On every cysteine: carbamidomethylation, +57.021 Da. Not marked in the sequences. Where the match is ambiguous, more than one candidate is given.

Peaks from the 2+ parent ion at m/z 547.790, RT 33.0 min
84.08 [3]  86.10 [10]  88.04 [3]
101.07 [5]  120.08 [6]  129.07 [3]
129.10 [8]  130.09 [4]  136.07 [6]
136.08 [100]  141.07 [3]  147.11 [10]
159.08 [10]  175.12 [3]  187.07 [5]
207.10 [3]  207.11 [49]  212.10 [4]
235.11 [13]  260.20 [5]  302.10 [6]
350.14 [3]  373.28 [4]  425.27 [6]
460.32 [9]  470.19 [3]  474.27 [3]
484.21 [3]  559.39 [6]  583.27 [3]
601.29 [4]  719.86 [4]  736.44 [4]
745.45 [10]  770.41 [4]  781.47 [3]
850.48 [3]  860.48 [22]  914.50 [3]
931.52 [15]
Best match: YADGEVSLIK
Estimated probability: 0.99
Other candidates: -
Elemental formula: C49H79N11O17 | Share of listed intensity explained: 79% | Backbone bonds with an ion: 8 of 9 | Neutral mass: 1093.565 Da | Order not shown by the fragments: G4-E5
Interpreted peaks:
| m/z | ion |
|---|---|
| 84.08 | immonium K-NH3 |
| 86.10 | immonium L/I |
| 88.04 | immonium D |
| 129.10 | y1-H2O |
| 130.09 | y1-NH3 |
| 136.08 | immonium Y |
| 147.11 | y1 |
| 159.08 | AD-CO internal |
| 187.07 | AD internal |
| 207.11 | a2 |
| 235.11 | b2 |
| 260.20 | y2 |
| 302.10 | DGE internal |
| 350.14 | b3 |
| 373.28 | y3 |
| 460.32 | y4 |
| 559.39 | y5 |
| 745.45 | y7 |
| 860.48 | y8 |
| 931.52 | y9 |

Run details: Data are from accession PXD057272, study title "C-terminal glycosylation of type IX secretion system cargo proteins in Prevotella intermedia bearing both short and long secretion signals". Derived from Prevotella intermedia ATCC 25611 = DSM 20706. Sample conditions: strain: ATCC 25611; medium: brain-heart infusion and tryptic soy broth with hemin, vitamin K and cysteine; time: 24 h growth. Protease used: trypsin. MS/MS acquired on Orbitrap Fusion Lumos.